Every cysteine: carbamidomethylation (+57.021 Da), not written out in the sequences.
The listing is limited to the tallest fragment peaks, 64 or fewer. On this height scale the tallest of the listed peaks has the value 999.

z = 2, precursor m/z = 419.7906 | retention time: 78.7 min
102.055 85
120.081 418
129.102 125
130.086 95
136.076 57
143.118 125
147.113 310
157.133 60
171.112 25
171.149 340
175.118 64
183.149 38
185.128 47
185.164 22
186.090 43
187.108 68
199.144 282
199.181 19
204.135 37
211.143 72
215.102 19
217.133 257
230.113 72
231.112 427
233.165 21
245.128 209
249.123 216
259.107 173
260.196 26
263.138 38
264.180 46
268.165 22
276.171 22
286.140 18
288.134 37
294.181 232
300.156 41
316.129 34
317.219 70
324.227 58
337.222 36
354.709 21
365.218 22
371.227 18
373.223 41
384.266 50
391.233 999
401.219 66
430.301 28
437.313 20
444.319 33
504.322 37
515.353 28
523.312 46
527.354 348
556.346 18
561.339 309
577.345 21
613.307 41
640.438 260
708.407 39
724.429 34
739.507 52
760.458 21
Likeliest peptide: VVIPLLGK
Assignment confidence: near certain
PTMs: none; Matched intensity: 31%; Cleavages seen: 7 of 7; Measured neutral mass: 837.567 Da
Matched peaks:
m/z 129.102: y1-H2O
m/z 130.086: y1-NH3
m/z 147.113: y1
m/z 171.149: a2
m/z 187.108: y2-NH3
m/z 199.144: b2
m/z 204.135: y2
m/z 264.180: y5++
m/z 317.219: y3
m/z 324.227: internal IPL
m/z 430.301: y4
m/z 437.313: internal IPLL
m/z 527.354: y5
m/z 640.438: y6
m/z 739.507: y7
Probable second peptide in the scan: LADVVGSTAALLK (3+, m/z 419.92): b2 185.128, y2 260.196, b3 300.156, y4 444.319, y5 515.353, y8 760.458

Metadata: Proteins were digested with trypsin. The spectra come from Orbitrap Exploris 480, and fragmentation was by HCD.